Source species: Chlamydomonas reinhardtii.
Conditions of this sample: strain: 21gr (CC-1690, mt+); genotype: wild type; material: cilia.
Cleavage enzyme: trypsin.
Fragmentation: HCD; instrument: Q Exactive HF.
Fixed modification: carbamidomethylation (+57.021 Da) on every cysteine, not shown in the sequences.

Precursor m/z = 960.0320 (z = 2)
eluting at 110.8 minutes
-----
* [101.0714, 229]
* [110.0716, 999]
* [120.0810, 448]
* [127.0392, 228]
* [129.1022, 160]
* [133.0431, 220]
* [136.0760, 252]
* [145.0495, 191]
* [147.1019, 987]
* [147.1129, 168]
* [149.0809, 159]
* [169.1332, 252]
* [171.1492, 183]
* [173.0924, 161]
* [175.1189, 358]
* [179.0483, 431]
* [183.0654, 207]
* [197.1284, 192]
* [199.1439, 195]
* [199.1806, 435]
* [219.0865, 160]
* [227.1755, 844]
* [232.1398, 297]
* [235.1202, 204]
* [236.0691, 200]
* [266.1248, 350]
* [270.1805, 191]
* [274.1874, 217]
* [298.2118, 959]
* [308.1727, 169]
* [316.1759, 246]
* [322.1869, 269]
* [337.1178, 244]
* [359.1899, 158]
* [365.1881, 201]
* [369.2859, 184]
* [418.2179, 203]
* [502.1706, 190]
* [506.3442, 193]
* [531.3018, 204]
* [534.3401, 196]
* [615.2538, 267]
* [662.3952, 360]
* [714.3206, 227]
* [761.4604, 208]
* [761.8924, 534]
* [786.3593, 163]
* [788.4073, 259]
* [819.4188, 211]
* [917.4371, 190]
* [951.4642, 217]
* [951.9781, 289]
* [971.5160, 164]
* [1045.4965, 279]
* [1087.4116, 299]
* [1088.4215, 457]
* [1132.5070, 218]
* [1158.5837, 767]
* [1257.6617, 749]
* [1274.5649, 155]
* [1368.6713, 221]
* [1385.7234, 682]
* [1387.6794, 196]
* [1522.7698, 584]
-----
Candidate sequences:
1. IIAVHQVLQEQELWGR [99%]
Modifications: none
Formula: C87H139N25O24
Monoisotopic mass: 1918.0425 Da
Precursor mass error: +3.6 ppm
Intensity explained: 51%
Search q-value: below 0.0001
Protein: histone deacetylase (CHLRE_11g467706v5, A0A2K3D7S0)
Location: 164-179
Order not fixed by the main ion series: Q11-E12
Fragment ions: Q immonium = 101.07, H immonium = 110.07, y(1) = 175.12, a(2) = 199.18, b(2) = 227.18, y(2) = 232.14, int(HQ) = 266.12, b(3) = 298.21, int(AVH) = 308.17, y(3) = 418.22, a(5) = 506.34, y(4) = 531.30, b(5) = 534.34, b(6) = 662.40, b(7) = 761.46, y(12)^2 = 761.89, y(6) = 788.41, y(7) = 917.44, y(8) = 1045.50, y(9) = 1158.58, y(10) = 1257.66, y(11)-NH3 = 1368.67, y(11) = 1385.72, y(12) = 1522.77